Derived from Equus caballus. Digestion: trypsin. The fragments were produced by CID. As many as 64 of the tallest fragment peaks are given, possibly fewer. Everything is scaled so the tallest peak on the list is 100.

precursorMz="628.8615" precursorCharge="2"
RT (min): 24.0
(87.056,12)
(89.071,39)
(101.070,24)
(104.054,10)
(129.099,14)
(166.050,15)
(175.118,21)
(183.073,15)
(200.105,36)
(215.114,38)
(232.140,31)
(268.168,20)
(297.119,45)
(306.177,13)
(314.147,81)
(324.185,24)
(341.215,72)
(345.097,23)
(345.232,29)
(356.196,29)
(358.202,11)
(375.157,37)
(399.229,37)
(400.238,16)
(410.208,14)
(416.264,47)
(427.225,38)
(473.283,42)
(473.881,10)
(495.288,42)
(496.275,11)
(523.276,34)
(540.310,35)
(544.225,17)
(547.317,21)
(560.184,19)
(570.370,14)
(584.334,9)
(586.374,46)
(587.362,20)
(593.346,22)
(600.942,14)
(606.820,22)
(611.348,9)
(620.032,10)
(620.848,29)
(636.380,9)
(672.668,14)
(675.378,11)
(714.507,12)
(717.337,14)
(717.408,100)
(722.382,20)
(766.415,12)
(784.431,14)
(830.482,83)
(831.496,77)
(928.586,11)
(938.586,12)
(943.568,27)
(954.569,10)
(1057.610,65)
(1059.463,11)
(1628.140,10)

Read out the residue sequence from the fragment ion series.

Taking the precursor at m/z 628.8615 with its charge of 2+, we get a neutral mass of 1255.708 Da.

In the y series, reading runs from the C-terminus and begins at water plus a proton (19.018):
y1 175.118: +156.100 = R
y2 232.140: +57.022 = G
y4 416.264: +184.124 = a gap that may be A + L/I (this step gives no order)
y5 473.283: +57.019 = G
y6 586.374: +113.091 = L/I
y7 717.408: +131.034 = M
y8 830.482: +113.074 = L/I
y9 943.568: +113.086 = L/I
y10 1057.610: +114.042 = N
The gap from the last y ion to the whole peptide (MH+) is 199.11, which corresponds to a gap that may be A + Q (this step gives no order)

Starting from a proton (1.007), the b series reads from the N-terminus:
b2 200.105: +199.098 = a gap that may be A + Q (this step gives no order)
b3 314.147: +114.042 = N
b4 427.225: +113.078 = L/I
b5 540.310: +113.085 = L/I
b7 784.431: +244.121 = a gap that may be F + P, or L/I + M (this step gives no order)

Putting the steps together: {199.098}NLLMLG{184.124}GR. This is not a full sequence. L stands for leucine or isoleucine, which have the same mass.

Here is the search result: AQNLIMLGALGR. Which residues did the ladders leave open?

199.098 = AQ (calculated 199.096)
184.124 = AL (calculated 184.121)
Calculated mass 1255.707 Da; observed 1255.708 Da.

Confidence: high
Ions assigned: 87.06 [imm. N], 101.07 [imm. Q], 104.05 [imm. M], 175.12 [y1], 183.07 [b2-NH3], 200.11 [b2], 215.11 [y2-NH3], 232.14 [y2], 297.12 [b3-NH3], 314.15 [b3], 341.22 [int(NLI)], 399.23 [y4-NH3], 410.21 [b4-NH3], 416.26 [y4], 427.23 [b4], 473.28 [y5], 540.31 [b5], 586.37 [y6], 593.35 [y11++], 717.41 [y7], 766.42 [b7-H2O], 784.43 [b7], 830.48 [y8], 943.57 [y9], 1057.61 [y10]